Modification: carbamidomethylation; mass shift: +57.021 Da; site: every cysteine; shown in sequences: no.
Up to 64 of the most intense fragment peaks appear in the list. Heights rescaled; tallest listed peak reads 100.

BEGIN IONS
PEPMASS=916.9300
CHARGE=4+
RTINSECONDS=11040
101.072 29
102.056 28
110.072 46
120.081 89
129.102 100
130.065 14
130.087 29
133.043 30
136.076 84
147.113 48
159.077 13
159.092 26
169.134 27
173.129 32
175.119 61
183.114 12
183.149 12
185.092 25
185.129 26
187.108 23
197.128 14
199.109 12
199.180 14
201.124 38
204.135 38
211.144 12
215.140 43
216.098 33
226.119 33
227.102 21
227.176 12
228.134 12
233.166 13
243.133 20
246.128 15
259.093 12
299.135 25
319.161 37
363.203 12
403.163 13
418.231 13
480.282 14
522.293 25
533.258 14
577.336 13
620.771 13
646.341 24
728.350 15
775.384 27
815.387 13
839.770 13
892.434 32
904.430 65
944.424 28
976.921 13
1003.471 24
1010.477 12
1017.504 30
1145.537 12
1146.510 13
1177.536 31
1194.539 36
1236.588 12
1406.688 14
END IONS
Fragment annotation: {"y1": 147.113, "y2": 204.135, "y3": 319.161, "y4": 418.231, "y5": 533.258, "y6": 646.341, "y7": 775.384, "y8": 904.430, "y9": 1017.504, "y10": 1177.536, "b6": 728.350, "b7": 815.387, "b8": 944.424, "b24(2+)": 1194.539, "y1-H2O": 129.102, "y1-NH3": 130.087, "y2-NH3": 187.108, "b2-NH3(2+)": 120.081, "int CIE": 403.163, "imm E": 102.056, "imm H": 110.072, "imm C(cam)": 133.043}
Candidate peptides:
- RVDVEESEASSSVSISHSASATGNVCIEEIDVDGK with an M+1 precursor (90%)
Chemical formula: C148H243N43O63S
Calculated monoisotopic mass: 3662.6854 Da
Observed mass: 3663.691 Da (M+1 peak)
Residues whose order the peaks leave open: R1-E6, A9-N24

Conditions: The sample was prepared from Homo sapiens. The sample: material: peripheral blood mononuclear cells; treatment: inflammatory stimulation plus dexamethasone; extract: nuclear proteins; method: Q Exactive LC-MS/MS. The digestion used trypsin. MS/MS fragmentation: HCD.